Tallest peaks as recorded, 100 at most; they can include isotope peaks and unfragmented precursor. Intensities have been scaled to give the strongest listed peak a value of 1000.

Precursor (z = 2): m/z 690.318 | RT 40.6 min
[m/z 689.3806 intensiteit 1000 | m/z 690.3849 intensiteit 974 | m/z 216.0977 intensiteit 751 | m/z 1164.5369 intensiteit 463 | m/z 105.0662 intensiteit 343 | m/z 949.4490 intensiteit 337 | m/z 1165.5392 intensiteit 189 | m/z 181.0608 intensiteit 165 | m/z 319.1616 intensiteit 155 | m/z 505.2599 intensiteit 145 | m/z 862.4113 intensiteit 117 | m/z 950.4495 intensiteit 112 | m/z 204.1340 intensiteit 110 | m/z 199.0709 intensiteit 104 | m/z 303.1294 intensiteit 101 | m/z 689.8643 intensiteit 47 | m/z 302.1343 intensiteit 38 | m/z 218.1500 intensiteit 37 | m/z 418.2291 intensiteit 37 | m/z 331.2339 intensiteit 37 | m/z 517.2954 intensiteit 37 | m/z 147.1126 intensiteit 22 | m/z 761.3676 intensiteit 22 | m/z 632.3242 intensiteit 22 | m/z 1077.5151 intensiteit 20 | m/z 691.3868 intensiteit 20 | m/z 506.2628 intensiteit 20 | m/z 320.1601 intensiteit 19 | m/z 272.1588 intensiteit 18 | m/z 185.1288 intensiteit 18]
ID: SQSQSTEDADLAK
P(correct): 99%
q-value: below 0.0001 | Neutral mass: 1378.621 Da
Fragment assignments: 147.1126 y1 | 185.1288 internal LA | 199.0709 b2-NH3 | 216.0977 b2 | 218.1500 y2 | 303.1294 b3 | 331.2339 y3 | 517.2954 y5 | 632.3242 y6 | 761.3676 y7 | 862.4113 y8 | 949.4490 y9 | 950.4495 y9+i | 1164.5369 y11 | 1165.5392 y11+i

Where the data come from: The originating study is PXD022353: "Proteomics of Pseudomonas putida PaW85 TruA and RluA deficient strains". The analysed material came from Pseudomonas putida KT2440. Enzyme used for proteolysis: trypsin. Analysis was carried out on LTQ Orbitrap XL.